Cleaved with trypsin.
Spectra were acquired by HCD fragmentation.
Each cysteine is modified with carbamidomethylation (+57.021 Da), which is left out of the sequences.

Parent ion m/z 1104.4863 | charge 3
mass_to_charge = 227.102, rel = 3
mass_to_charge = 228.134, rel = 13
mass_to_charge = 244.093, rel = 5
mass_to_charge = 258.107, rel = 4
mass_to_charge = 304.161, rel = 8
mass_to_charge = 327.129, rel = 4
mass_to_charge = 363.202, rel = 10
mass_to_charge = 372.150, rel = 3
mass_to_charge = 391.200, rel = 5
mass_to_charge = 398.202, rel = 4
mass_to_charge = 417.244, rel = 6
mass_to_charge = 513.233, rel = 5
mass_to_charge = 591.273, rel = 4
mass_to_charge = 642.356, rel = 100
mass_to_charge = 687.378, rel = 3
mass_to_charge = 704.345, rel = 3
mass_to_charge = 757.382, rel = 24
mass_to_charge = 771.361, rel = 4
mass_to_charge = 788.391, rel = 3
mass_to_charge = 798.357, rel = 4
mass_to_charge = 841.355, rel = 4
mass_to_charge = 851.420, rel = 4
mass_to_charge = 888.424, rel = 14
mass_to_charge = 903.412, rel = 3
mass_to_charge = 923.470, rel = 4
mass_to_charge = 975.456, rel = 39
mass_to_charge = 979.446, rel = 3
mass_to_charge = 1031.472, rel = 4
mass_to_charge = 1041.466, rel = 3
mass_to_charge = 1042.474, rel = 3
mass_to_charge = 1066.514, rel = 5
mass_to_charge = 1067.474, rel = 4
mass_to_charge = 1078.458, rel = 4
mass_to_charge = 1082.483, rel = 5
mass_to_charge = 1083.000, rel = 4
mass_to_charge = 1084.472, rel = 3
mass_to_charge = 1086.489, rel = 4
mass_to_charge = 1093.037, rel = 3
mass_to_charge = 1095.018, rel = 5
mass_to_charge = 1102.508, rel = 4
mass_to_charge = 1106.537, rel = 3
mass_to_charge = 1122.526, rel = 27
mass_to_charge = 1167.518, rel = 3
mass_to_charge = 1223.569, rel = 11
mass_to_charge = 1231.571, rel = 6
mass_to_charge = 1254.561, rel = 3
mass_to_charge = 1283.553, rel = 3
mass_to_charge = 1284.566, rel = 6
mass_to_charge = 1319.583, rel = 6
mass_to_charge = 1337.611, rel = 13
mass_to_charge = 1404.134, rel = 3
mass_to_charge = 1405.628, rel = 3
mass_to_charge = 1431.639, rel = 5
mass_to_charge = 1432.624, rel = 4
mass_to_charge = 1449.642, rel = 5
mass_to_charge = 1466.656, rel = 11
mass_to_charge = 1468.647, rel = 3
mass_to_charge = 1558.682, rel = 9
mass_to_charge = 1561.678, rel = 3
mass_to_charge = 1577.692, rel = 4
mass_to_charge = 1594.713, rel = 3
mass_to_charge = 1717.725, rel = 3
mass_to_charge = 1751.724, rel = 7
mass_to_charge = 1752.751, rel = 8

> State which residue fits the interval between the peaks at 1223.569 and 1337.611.
Delta = 114.042; match: asparagine (N) (residue mass 114.043).

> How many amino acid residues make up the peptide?
29 residues long.

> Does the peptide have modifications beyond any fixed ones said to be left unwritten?
Yes, the peptide bears carbamylation on K7.

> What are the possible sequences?
AGVYPEK(+43.01)DQAENEDGAQENTFSMDPQLER (highly likely, 95%)

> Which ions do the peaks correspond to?
227.102,int(PE)
228.134,b3
244.093,int(DQ)
258.107,int(QE)
304.161,y2
363.202,a4
372.150,int(QEN)
391.200,b4
398.202,int(PEK(+43.01))
417.244,y3
642.356,y5
757.382,y6
771.361,b7-NH3
788.391,b7
888.424,y7
903.412,b8
975.456,y8
1031.472,b9
1102.508,b10
1122.526,y9
1223.569,y10
1337.611,y11
1466.656,y12
1577.692,y13-NH3
1594.713,y13
1717.725,b16

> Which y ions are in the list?
y2, y3, y5, y6, y7, y8, y9, y10, y11, y12 and y13.